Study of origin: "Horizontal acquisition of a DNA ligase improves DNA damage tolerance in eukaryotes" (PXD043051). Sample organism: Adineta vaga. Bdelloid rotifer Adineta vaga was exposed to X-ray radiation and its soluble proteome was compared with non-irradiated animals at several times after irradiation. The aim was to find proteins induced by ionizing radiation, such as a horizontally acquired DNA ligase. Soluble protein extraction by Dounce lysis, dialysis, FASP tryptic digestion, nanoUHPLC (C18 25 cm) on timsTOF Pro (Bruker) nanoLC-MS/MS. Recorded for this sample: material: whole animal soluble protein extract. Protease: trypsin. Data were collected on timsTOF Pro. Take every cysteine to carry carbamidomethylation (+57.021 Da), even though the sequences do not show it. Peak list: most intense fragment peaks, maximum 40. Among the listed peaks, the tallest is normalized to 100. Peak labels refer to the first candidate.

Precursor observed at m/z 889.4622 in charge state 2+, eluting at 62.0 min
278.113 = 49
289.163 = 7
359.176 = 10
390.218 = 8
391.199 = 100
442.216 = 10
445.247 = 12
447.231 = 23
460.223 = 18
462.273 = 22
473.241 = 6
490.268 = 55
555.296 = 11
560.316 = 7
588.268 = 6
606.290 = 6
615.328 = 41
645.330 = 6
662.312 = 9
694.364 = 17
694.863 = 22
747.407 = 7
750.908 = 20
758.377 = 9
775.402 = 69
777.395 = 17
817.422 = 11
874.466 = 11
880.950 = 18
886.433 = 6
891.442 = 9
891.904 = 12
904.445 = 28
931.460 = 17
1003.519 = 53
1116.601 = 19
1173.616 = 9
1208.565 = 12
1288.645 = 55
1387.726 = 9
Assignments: y2 at 289.16; y4 at 447.23; y5 at 560.32; y8 at 904.45; y10 at 1116.60; y11 at 1173.62; y12 at 1288.65; y13 at 1387.73; y13^2 at 694.36; y14^2 at 750.91; b2 at 278.11; b3 at 391.20; b4 at 490.27; b6 at 662.31; b7 at 775.40; b8 at 874.47; b9 at 1003.52; y8-H2O at 886.43; b4-NH3 at 473.24; b5-NH3 at 588.27; b7-NH3 at 758.38; a4 at 462.27; a7 at 747.41; prec-NH3^2 at 880.95; y13^2 M+1 at 694.86
Candidates:
1. YNLVN[Deamidated]GIVESQISANR - very strong
Modified residues: deamidation on N5
Elemental formula: C76H124N22O27
Theoretical neutral mass: 1776.9006 Da
Mass error: +5.2 ppm
Share of listed intensity explained: 76%
Backbone bonds with an ion: 11 of 15
Source protein: Calcium-transporting ATPase (B3G3X4)
Position in protein: 1006-1021
Measured neutral mass: 1776.910 Da